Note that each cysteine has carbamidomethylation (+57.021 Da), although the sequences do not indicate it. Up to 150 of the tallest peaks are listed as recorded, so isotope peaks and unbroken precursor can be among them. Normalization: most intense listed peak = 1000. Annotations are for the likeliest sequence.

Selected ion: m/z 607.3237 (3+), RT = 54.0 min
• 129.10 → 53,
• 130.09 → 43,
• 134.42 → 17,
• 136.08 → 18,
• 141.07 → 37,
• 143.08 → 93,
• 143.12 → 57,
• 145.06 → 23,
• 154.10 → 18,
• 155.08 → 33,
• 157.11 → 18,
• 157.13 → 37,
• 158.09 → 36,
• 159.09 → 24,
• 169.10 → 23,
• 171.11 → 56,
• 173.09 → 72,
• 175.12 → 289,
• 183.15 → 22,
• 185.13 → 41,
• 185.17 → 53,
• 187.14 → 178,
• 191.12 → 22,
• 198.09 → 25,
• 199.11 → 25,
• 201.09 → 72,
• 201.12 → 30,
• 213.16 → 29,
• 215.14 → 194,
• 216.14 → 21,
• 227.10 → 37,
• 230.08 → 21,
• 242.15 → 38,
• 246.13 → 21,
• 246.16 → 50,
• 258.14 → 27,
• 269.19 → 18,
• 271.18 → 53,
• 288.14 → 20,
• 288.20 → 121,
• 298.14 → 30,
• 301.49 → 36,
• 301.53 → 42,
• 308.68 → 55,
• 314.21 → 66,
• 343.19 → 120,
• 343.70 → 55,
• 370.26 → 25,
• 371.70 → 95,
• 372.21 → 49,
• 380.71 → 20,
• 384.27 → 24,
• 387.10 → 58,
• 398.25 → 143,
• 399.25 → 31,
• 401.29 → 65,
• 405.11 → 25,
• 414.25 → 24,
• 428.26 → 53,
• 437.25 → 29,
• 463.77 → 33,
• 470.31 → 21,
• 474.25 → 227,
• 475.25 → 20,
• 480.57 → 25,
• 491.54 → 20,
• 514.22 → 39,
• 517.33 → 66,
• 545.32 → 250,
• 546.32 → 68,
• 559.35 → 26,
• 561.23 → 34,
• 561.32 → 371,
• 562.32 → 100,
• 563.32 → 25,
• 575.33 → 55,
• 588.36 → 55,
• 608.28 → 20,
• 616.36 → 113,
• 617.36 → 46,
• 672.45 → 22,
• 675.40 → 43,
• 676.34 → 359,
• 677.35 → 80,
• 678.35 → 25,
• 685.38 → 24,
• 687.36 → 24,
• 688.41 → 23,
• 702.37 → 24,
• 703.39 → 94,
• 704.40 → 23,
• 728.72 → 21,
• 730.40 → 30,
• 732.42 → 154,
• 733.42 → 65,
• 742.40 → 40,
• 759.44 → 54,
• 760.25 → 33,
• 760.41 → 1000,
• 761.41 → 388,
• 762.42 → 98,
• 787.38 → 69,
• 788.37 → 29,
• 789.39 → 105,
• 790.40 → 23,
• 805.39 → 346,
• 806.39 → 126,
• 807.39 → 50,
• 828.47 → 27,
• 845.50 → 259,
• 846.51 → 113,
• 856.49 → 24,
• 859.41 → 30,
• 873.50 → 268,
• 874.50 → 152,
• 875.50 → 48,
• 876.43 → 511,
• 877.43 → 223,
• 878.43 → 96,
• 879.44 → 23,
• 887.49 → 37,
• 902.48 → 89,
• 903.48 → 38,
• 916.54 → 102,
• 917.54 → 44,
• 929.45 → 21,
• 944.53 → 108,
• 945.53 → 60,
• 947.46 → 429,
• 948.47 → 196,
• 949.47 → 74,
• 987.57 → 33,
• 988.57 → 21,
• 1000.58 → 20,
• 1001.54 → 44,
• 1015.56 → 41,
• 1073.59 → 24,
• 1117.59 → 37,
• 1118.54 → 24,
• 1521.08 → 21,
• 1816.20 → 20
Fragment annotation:
ion	m/z
int AA	143.08
int GL-CO	143.12
int SG	145.06
y1-H2O+	157.11
int LA-CO	157.13
y1-NH3+	158.09
int GL	171.11
int AE-CO	173.09
y1+	175.12
int LA	185.13
b4-NH3++	191.12
int AE	201.09
int GLA	242.15
int SGL	258.14
y2-NH3+	271.18
y2+	288.20
b6++	308.68
b7-H2O++	343.19
b7-H2O++ M+1	343.70
a4+	370.26
b8-H2O++	371.70
b8-H2O++ M+1	372.21
b8++	380.71
y3-NH3+	384.27
int EDC-H2O	387.10
b4+	398.25
b4+ M+1	399.25
y3+	401.29
int EDC	405.11
b9++	437.25
b10-H2O++	463.77
a5+	517.33
b5+	545.32
b5+ M+1	546.32
y4+	561.32
y4+ M+1	562.32
y4+ M+2	563.32
a6+	588.36
b6+	616.36
b6+ M+1	617.36
a7+	675.40
y5+	676.34
y5+ M+1	677.35
y5+ M+2	678.35
b7-H2O+	685.38
b7+	703.39
a8+	732.42
a8+ M+1	733.42
b8-H2O+	742.40
b8+	760.41
b8+ M+1	761.41
b8+ M+2	762.42
y6-H2O+	787.38
y6-NH3+	788.37
y6+	805.39
y6+ M+1	806.39
y6+ M+2	807.39
a9+	845.50
a9+ M+1	846.51
b9+	873.50
b9+ M+1	874.50
b9+ M+2	875.50
y7+	876.43
y7+ M+1	877.43
y7+ M+2	878.43
y7+ M+3	879.44
y8-H2O+	929.45
b10+	944.53
b10+ M+1	945.53
y8+	947.46
y8+ M+1	948.47
y8+ M+2	949.47
Suggested sequence: RGLAFASGLAAEDCLLR
ID confidence: very high, 99%
Precursor mass error: +4.5 ppm
Explained intensity: 75%
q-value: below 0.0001
Source protein: Cystathionine gamma-synthase (OGH68_23175, A0ABY6ID04)
Organism: Streptomyces peucetius

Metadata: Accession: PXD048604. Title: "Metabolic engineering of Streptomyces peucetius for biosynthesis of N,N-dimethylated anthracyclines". Sample origin: Streptomyces peucetius subsp. caesius. Digestion: trypsin. Which instrument and fragmentation? Q Exactive HF and HCD.